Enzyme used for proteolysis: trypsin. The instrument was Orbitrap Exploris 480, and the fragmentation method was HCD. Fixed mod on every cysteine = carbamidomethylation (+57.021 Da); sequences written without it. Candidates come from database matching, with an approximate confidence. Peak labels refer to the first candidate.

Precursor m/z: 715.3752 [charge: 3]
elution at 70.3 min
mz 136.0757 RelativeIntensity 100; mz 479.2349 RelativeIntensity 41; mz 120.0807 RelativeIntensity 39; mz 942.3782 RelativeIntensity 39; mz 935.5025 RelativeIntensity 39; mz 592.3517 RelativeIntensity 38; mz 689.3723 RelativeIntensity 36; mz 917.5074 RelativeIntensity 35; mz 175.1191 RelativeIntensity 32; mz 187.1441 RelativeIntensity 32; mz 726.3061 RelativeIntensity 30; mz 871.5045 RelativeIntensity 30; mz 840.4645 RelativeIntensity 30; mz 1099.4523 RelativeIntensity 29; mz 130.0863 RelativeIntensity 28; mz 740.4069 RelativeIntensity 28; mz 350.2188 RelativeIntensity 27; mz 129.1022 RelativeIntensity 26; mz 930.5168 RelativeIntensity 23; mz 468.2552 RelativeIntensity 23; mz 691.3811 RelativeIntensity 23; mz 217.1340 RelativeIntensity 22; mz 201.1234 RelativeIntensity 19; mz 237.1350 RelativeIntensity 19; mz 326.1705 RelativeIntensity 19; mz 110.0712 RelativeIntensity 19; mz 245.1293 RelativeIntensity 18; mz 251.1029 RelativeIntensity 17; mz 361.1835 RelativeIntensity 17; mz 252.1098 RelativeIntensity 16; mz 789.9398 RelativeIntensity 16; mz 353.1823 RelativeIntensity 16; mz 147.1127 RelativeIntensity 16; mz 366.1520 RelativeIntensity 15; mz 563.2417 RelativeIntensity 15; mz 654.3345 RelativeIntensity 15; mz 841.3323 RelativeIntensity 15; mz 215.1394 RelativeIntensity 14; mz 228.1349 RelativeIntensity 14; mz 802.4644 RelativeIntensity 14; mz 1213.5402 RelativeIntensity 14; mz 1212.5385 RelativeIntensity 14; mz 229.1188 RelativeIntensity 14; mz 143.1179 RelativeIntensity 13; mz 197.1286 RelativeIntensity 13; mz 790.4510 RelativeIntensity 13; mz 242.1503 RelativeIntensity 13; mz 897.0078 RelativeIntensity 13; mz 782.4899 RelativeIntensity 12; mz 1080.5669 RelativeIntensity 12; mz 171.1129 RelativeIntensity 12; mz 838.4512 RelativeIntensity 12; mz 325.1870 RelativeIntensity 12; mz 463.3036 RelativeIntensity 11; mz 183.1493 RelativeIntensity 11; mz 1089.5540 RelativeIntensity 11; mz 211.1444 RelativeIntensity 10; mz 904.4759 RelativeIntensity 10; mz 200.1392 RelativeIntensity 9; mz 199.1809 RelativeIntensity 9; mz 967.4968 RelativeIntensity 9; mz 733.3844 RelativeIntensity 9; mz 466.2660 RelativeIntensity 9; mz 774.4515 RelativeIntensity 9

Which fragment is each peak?
y1 +K 147.11, y6 691.38, y7 +F 838.45, y8 +P 935.50, y8^2+ 468.26, b2 +VH 237.14, b3 +L 350.22, b4 +I 463.30, b5 +E 592.35, b8 +PLD 917.51, b9 +Y 1080.57, y1-H2O 129.10, y1-NH3 130.09, y2-H2O 200.14, y2-NH3 201.12, y7-CH4SO 774.45, y8-CH4SO 871.50, int. PLD 326.17, imm H 110.07, imm F 120.08, imm Y 136.08

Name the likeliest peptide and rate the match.
VHLIEPLDYEPFVNLM[+15.9949]AK
Assignment confidence: very strong

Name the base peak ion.
The signal at m/z 136.0757 corresponds to imm Y, namely the immonium ion of tyrosine.

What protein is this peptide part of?
UDP-N-acetylglucosamine 2-epimerase (non-hydrolyzing) (GQ588_14350, A0A857DL98), residues 269 to 286.